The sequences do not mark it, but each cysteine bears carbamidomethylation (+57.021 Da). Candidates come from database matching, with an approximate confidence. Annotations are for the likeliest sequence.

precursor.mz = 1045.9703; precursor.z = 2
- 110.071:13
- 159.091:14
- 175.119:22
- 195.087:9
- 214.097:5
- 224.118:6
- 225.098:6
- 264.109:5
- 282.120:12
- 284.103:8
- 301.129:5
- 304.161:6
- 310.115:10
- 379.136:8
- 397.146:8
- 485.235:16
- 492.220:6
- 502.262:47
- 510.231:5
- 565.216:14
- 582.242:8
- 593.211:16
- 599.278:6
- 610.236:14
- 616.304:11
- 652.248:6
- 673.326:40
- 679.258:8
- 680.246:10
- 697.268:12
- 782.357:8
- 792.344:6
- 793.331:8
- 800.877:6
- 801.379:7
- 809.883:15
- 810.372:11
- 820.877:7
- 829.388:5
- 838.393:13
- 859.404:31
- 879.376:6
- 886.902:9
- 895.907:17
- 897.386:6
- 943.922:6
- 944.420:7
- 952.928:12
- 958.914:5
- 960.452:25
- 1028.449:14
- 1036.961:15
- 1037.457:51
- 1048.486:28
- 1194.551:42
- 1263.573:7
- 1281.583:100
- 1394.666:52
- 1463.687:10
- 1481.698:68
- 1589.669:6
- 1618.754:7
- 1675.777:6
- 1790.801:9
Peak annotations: H immonium at 110.071, W immonium at 159.091, y1 at 175.119, GH internal at 195.087, HS internal at 225.098, GHS-H2O internal at 264.109, GHS internal at 282.120, b2-NH3 at 284.103, b2 at 301.129, y2 at 304.161, N[Deamidated]GH internal at 310.115, N[Deamidated]GHS internal at 397.146, y4-NH3 at 485.235, y4 at 502.262, a5 at 582.242, b5-NH3 at 593.211, y5-NH3 at 599.278, b5 at 610.236, y5 at 616.304, y6 at 673.326, b6-H2O at 679.258, b6-NH3 at 680.246, b6 at 697.268, b7-H2O at 792.344, b7-NH3 at 793.331, y14-H2O++ at 800.877, y14-H2O++ isotope at 801.379, y14++ at 809.883, y15-H2O++ at 829.388, y15++ at 838.393, y7 at 859.404, b8-H2O at 879.376, y16-H2O++ at 886.902, y16++ at 895.907, b8 at 897.386, y17-H2O++ at 943.922, y17-NH3++ at 944.420, y17++ at 952.928, b17++ at 958.914, y8 at 960.452, prec-H2O++ at 1036.961, prec-NH3++ at 1037.457, y10 at 1194.551, y11-H2O at 1263.573, y11 at 1281.583, y12 at 1394.666, y13-H2O at 1463.687, y13 at 1481.698, b14 at 1589.669, y14 at 1618.754, y15 at 1675.777, y16 at 1790.801
Matches:
1. WNN[Deamidated]GHSLSFSTWGNPTER - very strong
Mods: deamidation on N3; Error: +0.9 ppm; Backbone bonds with an ion: 15 of 17; Neutral mass: 2089.926 Da

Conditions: Organism: Prevotella intermedia ATCC 25611 = DSM 20706. Experimental condition: strain: ATCC 25611. The digesting enzyme was trypsin. The instrument used was Orbitrap Fusion Lumos.